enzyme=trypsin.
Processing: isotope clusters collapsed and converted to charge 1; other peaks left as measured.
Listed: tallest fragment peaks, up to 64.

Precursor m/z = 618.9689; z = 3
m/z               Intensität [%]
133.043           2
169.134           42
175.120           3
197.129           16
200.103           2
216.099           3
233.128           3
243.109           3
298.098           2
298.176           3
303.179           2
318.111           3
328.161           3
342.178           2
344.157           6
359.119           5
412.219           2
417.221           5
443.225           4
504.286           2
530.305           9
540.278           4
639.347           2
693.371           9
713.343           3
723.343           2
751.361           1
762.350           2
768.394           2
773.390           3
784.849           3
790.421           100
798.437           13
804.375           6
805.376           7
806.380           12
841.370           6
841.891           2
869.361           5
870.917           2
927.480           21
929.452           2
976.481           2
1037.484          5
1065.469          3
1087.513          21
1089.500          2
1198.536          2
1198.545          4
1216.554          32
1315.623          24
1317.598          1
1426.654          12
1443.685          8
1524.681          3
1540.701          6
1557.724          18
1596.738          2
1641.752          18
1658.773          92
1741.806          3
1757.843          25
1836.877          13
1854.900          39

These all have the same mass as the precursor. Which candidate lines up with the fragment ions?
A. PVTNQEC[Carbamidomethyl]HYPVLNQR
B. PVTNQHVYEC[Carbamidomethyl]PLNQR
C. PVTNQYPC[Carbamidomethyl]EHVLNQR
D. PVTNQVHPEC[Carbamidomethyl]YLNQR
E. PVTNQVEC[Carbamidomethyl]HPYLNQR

PVTNQVEC[Carbamidomethyl]HPYLNQR (E). b and y ions that find a matching peak: 13 for A, 13 for B, 13 for C, 16 for D and 20 for E.

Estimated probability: 0.99
Annotation:
175.120 → y1
303.179 → y2
417.221 → y3
530.305 → y4
693.371 → y5
790.421 → y6
927.480 → y7
1087.513 → y8
1216.554 → y9
1315.623 → y10
1443.685 → y11
1557.724 → y12
1658.773 → y13
1757.843 → y14
197.129 → b2
298.176 → b3
412.219 → b4
540.278 → b5
639.347 → b6
768.394 → b7
773.390 → y6-NH3
1198.545 → y9-H2O
1426.654 → y11-NH3
713.343 → y11-H2O^2
1540.701 → y12-NH3
1641.752 → y13-NH3
870.917 → y14-NH3^2
751.361 → b7-NH3
169.134 → a2
1854.900 → p
216.099 → int TN
243.109 → int NQ
298.098 → int C[Carbamidomethyl]H
342.178 → int NQV
344.157 → int TNQ
443.225 → int VTNQ
133.043 → Imm-C(cam)